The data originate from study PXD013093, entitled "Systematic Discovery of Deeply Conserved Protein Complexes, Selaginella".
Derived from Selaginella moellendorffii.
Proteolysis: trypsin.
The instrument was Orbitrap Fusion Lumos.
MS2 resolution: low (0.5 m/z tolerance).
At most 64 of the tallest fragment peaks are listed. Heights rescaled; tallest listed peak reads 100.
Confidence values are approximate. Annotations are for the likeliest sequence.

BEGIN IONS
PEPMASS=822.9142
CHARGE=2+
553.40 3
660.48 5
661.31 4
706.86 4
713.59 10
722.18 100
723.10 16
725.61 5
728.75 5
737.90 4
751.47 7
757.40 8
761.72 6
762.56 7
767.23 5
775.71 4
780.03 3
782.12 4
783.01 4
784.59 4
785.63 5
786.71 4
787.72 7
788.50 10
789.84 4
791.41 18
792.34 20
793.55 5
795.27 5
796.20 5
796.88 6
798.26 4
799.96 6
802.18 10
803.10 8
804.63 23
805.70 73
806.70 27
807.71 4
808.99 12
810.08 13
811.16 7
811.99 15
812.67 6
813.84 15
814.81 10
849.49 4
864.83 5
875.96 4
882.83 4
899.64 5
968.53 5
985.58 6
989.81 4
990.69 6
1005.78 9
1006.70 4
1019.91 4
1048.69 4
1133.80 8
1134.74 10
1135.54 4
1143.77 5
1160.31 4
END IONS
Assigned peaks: 660.48 is y6, 761.72 is y7, 1005.78 is y9, 1133.80 is y10, 722.18 is y13++, 985.58 is b9, 1143.77 is b11, 1006.70 is y9 13C
Putative IDs:
* TTPLVQDETGTQAQR, probability 90%
Mods: none
Formula: C67H113N21O27
Precursor error: +1.4 ppm
Backbone bonds with an ion: 6 of 14
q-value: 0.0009
Source protein: DNA-directed RNA polymerase subunit beta (SELMODRAFT_148107, D8RLN5)
Position in protein: 865-879
Protein's organism: Selaginella moellendorffii
Residues the ladder does not order: P3-V5, D7-E8, G10-T11, Q12-R15